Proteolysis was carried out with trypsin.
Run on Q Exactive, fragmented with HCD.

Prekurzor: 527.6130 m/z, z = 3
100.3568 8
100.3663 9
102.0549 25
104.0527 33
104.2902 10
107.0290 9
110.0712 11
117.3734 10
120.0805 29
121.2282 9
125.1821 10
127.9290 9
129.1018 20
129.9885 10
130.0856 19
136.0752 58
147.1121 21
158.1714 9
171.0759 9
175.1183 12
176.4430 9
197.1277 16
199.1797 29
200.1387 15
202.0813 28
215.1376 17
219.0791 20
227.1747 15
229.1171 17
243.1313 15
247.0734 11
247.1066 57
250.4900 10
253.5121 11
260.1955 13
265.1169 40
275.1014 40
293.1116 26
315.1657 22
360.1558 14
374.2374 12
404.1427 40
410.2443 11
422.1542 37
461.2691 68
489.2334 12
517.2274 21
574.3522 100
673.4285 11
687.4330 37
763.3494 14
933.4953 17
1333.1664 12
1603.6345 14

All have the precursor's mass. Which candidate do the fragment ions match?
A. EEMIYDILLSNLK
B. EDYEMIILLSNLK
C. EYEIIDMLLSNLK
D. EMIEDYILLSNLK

Select C (EYEIIDMLLSNLK).

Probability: 99%
Fragment ions:
| m/z | ion |
|---|---|
| 574.3522 | y5 |
| 461.2691 | y4 |
| 136.0752 | imm. Y |
| 265.1169 | a2 |
| 404.1427 | b3-H2O |
| 275.1014 | b2-H2O |
| 687.4330 | y6 |
| 422.1542 | b3 |
| 104.0527 | imm. M |
| 199.1797 | int. II-CO |
| 202.0813 | int. SN |
| 293.1116 | b2 |
| 102.0549 | a1 |
| 315.1657 | int. LSN |
| 517.2274 | b4-H2O |
| 147.1121 | y1 |
| 129.1018 | y1-H2O |
| 219.0791 | int. DM-CO |
| 130.0856 | y1-NH3 |
| 215.1376 | int. EI-CO |
| 229.1171 | int. ID |
| 933.4953 | y8 |
| 227.1747 | int. II |
| 243.1313 | int. EI |
| 763.3494 | b6 |
| 360.1558 | int. IDM |
| 260.1955 | y2 |
| 374.2374 | y3 |
| 247.0734 | int. DM |